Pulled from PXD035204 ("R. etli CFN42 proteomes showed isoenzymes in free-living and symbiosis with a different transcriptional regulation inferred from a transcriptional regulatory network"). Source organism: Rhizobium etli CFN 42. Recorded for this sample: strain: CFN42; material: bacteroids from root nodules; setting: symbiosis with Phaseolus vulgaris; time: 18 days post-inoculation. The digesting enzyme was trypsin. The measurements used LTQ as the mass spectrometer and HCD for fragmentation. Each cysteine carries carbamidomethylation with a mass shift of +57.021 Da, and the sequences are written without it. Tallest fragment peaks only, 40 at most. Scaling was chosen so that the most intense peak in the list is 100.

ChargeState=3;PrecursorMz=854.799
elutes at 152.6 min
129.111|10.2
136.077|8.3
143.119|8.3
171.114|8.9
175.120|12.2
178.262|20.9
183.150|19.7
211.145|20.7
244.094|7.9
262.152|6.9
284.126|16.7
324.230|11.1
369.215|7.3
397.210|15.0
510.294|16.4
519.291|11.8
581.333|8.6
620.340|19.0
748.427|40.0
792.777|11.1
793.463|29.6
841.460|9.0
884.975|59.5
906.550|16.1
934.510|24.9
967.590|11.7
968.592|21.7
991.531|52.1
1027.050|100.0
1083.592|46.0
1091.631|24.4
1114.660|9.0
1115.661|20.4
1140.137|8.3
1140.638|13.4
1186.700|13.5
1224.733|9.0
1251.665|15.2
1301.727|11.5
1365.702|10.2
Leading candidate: ADPLLANVSADGALPRPELQVYPR
Posterior probability: 90%
Mods: none; Formula: C114H184N32O35; Monoisotopic mass: 2561.3602 Da; Bond coverage: 10 of 23; Observed mass: 2561.375 Da; Order taken from the database: A1-D2, A10-D11, G12-P23
Assigned peaks:
y1: 175.120
y13++: 748.427
y15++: 841.460
y16++: 884.975
y17++: 934.510
y18++: 991.531
y19++: 1027.050
y20++: 1083.592
y21++: 1140.137
y22+++: 792.777
b3: 284.126
b4: 397.210
b5: 510.294
b6: 581.333
a4: 369.215
internal PL-CO: 183.150
internal PL: 211.145
internal ADG: 244.094
internal PLL: 324.230
immonium Y: 136.077
y21++ isotope: 1140.638